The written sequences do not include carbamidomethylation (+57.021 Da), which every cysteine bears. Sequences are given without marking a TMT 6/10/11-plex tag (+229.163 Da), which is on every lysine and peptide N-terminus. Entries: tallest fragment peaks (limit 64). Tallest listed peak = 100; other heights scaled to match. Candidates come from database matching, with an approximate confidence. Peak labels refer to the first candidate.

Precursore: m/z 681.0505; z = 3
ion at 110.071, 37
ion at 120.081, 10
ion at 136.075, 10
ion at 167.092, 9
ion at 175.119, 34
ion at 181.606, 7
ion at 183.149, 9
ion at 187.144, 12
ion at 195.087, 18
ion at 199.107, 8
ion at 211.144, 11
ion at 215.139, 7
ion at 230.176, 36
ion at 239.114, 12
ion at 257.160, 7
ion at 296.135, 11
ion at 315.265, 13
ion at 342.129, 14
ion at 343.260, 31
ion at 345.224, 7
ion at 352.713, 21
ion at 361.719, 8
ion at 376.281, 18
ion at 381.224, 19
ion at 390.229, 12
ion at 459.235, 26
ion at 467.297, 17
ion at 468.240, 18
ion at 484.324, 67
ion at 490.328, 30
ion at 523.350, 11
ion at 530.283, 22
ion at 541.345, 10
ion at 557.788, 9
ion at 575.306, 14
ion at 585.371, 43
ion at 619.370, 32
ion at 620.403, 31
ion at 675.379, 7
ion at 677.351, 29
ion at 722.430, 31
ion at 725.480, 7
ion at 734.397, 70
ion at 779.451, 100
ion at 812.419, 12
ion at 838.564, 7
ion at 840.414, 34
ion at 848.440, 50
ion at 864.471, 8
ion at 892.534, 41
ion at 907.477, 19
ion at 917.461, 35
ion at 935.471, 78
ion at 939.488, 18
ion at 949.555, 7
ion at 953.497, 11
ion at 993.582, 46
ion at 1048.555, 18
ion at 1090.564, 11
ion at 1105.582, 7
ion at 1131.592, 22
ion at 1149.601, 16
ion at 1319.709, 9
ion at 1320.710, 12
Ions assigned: 175.119 = y1 | 484.324 = y4 | 585.371 = y5 | 722.430 = y6 | 361.719 = y6^2+ | 779.451 = y7 | 390.229 = y7^2+ | 892.534 = y8 | 993.582 = y9 | 343.260 = b1 | 490.328 = b2 | 619.370 = b3 | 734.397 = b4 | 848.440 = b5 | 935.471 = b6 | 1048.555 = b7 | 1149.601 = b8 | 1319.709 = b10 | 257.160 = y2-17 | 467.297 = y4-17 | 352.713 = y6-18^2+ | 381.224 = y7-18^2+ | 917.461 = b6-18 | 1131.592 = b8-18 | 315.265 = a1 | 907.477 = a6 | 675.379 = prec-17^3+ | 167.092 = internal GH-28 | 183.149 = internal PL-28 | 187.144 = internal LT-28 | 195.087 = internal GH | 199.107 = internal TP | 211.144 = internal PL | 215.139 = internal LT | 239.114 = internal HT | 296.135 = internal GHT | 110.071 = H immonium | 120.081 = F immonium | 1320.710 = b10 iso1
Interpretation: IFEDNSLTIGHTPLVR
Estimated confidence: 99%
Bonds covered: 13 of 15; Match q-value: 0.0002; From protein: Cysteine synthase A (cysK, P0ABK6); Organism: Escherichia coli; Order taken from the database: P13-V15

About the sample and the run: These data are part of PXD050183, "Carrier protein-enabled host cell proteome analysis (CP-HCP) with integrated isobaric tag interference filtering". The sample was prepared from Escherichia coli. Digestion enzyme: trypsin. MS instrument: Orbitrap Fusion | fragmentation: HCD.